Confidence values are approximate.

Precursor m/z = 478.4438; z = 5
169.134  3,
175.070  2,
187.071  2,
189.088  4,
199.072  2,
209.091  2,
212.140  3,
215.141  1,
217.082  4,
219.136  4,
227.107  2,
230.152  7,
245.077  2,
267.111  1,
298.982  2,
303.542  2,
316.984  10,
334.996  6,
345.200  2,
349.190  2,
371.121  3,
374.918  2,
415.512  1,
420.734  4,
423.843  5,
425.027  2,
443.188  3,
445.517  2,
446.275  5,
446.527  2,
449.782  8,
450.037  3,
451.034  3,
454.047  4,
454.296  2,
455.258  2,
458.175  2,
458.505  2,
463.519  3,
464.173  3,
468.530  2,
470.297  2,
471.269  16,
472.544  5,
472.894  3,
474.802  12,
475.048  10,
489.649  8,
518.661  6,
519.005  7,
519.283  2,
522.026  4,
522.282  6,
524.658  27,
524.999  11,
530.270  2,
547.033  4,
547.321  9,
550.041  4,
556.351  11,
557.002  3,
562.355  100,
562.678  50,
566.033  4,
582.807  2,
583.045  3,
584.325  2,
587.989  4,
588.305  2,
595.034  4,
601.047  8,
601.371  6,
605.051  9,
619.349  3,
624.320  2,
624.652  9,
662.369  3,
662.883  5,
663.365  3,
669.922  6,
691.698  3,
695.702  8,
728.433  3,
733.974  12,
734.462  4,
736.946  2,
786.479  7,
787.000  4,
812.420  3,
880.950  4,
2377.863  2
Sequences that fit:
1. SSEPVQHEESIRKPSPEPRAQ [good]
Modifications: none; Molecular formula: C100H162N32O36; Precursor error: -0.1 ppm; Intensity explained: 8%; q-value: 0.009; Protein match: Tight junction protein 2 (TJP2, Q9UDY2); Measured neutral mass: 2387.183 Da; Order not shown by the fragments: P4-Q6, E8-S15, P16-E17, P18-Q21
Interpreted peaks: 471.27 (y4+); 349.19 (y6++); 812.42 (y14++); 880.95 (y15++); 695.70 (y18+++); 175.07 (b2+); 475.05 (precursor-NH3^5)

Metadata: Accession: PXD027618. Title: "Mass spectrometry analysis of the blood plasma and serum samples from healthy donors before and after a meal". Organism(s): Homo sapiens. The sample: material: blood serum; clinical group: healthy; extract: endogenous peptides (below 10 kDa ultrafiltrate, C18 desalted). The peptides went into the measurement without being digested by a protease. MS instrument: Q Exactive HF.